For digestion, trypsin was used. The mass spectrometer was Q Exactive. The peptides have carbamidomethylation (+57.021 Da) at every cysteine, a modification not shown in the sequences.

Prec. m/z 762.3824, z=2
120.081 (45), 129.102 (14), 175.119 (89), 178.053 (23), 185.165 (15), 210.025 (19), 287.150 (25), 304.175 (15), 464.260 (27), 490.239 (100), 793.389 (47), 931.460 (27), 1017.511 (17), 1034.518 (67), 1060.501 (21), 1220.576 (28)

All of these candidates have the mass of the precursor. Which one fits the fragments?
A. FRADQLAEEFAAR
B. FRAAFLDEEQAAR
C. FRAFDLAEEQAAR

The peptide is FRADQLAEEFAAR (A). b and y ions matched to peaks: 9 for A, 4 for B and 3 for C.

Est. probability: 99%
Fragment ions: immonium F (120.081) | y1 (175.119) | b2-NH3 (287.150) | b2 (304.175) | y4 (464.260) | b4 (490.239) | y7 (793.389) | b8 (931.460) | y9 (1034.518) | b9 (1060.501) | y11 (1220.576)